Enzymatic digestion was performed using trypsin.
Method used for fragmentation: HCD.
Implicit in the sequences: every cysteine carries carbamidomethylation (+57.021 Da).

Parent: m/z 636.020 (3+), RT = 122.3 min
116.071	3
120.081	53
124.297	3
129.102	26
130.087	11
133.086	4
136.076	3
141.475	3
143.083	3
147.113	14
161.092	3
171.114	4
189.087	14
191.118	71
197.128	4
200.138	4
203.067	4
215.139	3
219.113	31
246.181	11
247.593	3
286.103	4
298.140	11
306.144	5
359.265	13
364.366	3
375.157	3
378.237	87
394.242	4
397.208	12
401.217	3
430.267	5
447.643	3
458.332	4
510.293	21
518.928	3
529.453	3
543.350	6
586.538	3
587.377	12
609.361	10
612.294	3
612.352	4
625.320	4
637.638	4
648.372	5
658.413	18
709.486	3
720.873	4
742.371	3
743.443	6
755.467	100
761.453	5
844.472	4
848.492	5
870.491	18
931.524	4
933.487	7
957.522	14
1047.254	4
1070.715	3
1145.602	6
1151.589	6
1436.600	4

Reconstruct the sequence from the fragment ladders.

Neutral precursor mass: 1905.038 Da, from m/z 636.020 at charge 3+.

Beginning at water plus a proton (19.018), read the y ions from the C-terminus:
y1 147.113: +128.095 = K
y2 246.181: +99.068 = V
y3 359.265: +113.084 = L/I
y4 458.332: +99.067 = V
y5 587.377: +129.045 = E
y6 658.413: +71.036 = A
y7 755.467: +97.054 = P
y8 870.491: +115.024 = D
y9 957.522: +87.031 = S
y11 1145.602: +188.080 = a gap that could be G + M, or S + T
How far from the last y ion to MH+? 760.44 = a gap, left open

b ladder from the N-terminus, baseline proton = 1.007:
b2 219.113: +218.106 = a gap that could be A + F
b3 306.144: +87.031 = S
b ion 648.372: +342.228 = a gap, left open
b ion 761.453: +113.081 = L/I
b ion 848.492: +87.039 = S
b ion 1151.589: +303.097 = a gap, left open

Between the cleavages of b 848.492 and y 957.522, by the precursor mass: 101.04 = T

What the steps support is {218.106}S{342.228}LSTSDPAEVLVK; they leave the rest open. L is written for L/I.

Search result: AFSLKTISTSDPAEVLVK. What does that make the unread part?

The gap of 218.106 is AF, calculated 218.106.
The gap of 342.228 is LKT, calculated 342.227.
Peptide mass: 1905.046 Da (calculated).

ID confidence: probable, 90%
Annotation:
- y7, 755.467
- y7²⁺, 378.237
- a2, 191.118
- imm F, 120.081
- b2, 219.113
- y1-H2O, 129.102
- int(PAEVL), 510.293
- y6, 658.413
- y8, 870.491
- y9, 957.522
- int(ST), 189.087
- y1, 147.113
- y3, 359.265
- int(PAEV), 397.208
- y5, 587.377
- int(PAE), 298.140
- y1-NH3, 130.087
- y2, 246.181
- int(PAEVLV), 609.361
- b11, 1151.589
- b7-H2O, 743.443
- y11, 1145.602
- b6, 648.372
- b7, 761.453
- b8, 848.492
- b3, 306.144
- int(SLKT), 430.267
- y16²⁺, 844.472
- int(SD), 203.067
- b9-H2O, 931.524
- y4, 458.332
- int(TI-H2O), 197.128
- b4-H2O, 401.217
- int(ST-CO), 161.092
- int(TI), 215.139